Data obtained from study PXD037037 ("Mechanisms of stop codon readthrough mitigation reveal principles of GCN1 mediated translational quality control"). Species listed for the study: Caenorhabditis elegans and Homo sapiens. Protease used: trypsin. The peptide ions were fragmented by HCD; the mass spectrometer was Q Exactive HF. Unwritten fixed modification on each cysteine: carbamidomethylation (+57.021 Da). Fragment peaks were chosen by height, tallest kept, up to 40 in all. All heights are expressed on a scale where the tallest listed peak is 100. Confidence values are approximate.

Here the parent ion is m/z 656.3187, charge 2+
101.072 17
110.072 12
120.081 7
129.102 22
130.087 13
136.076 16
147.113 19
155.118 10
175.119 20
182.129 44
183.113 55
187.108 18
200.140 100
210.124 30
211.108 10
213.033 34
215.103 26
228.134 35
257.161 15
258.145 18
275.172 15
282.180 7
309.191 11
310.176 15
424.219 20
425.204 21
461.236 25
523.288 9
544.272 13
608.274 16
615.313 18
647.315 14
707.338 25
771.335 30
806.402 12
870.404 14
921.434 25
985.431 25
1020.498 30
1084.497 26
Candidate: QVVDVYM[+15.9949]GEQK (near certain, 99%)
PTMs: oxidation on M7 | Elemental formula: C56H90N14O20S | Error: +4.0 ppm | Explained intensity: 77% | Backbone bonds with an ion: 8 of 10 | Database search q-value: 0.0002 | Taxon: Caenorhabditis elegans | Observed mass: 1310.623 Da | Order not shown by the fragments: Q1-V2, G8-E9
Peaks accounted for: 101.072 [a1], 129.102 [y1-H2O], 130.087 [y1-NH3], 136.076 [Y immonium], 147.113 [y1], 187.108 [int VD-CO], 200.140 [a2], 210.124 [b2-H2O], 211.108 [b2-NH3], 215.103 [int VD], 228.134 [b2], 257.161 [y2-H2O], 258.145 [y2-NH3], 275.172 [y2], 309.191 [b3-H2O], 310.176 [b3-NH3], 424.219 [b4-H2O], 425.204 [b4-NH3], 461.236 [y4], 523.288 [b5-H2O], 544.272 [y5-CH4SO], 608.274 [y5], 647.315 [p-H2O^2+], 707.338 [y6-CH4SO], 771.335 [y6], 806.402 [y7-CH4SO], 870.404 [y7], 921.434 [y8-CH4SO], 985.431 [y8], 1020.498 [y9-CH4SO], 1084.497 [y9]